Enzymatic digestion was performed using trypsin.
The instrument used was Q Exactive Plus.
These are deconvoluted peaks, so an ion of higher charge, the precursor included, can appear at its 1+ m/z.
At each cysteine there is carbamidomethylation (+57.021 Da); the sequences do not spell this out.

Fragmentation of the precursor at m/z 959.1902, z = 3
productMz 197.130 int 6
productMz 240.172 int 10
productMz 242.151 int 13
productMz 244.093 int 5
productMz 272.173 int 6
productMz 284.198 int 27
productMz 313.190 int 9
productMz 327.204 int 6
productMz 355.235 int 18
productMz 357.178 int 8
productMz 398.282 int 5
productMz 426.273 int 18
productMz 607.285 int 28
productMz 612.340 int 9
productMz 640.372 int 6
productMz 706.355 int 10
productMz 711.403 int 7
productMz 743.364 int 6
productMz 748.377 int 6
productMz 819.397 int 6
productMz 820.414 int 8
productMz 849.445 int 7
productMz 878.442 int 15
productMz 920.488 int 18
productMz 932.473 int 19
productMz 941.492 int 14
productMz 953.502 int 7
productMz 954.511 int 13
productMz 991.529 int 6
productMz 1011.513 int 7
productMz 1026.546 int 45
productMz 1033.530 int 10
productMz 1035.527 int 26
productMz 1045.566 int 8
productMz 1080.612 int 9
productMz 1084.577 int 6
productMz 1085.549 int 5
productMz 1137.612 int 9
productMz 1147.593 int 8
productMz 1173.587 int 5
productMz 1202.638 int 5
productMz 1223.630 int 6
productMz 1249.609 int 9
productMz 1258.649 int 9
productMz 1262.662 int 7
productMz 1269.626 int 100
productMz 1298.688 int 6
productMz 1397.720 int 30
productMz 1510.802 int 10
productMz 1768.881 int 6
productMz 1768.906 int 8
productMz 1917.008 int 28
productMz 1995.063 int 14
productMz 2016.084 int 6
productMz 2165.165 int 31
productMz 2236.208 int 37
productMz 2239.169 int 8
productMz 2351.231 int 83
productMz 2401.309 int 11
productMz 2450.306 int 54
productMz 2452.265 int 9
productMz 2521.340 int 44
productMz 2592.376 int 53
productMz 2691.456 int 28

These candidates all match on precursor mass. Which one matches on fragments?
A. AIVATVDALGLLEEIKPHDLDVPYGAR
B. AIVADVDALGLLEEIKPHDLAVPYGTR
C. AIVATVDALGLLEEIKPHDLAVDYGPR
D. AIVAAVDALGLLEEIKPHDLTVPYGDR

Best fit: D

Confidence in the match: 0.99
Ion assignments: {"197.130": "int. VP", "242.151": "int. VAA", "284.198": "b3", "355.235": "b4", "357.178": "int. AAVD", "426.273": "b5", "607.285": "y5", "640.372": "b7", "706.355": "y6", "711.403": "b8", "920.488": "y8", "941.492": "y16²⁺", "1026.546": "y18²⁺", "1269.626": "y11", "1397.720": "y12", "1510.802": "y13", "1768.881": "y15", "1995.063": "y17", "2165.165": "y19", "2236.208": "y20", "2351.231": "y21", "2450.306": "y22", "2521.340": "y23", "2592.376": "y24", "2691.456": "y25"}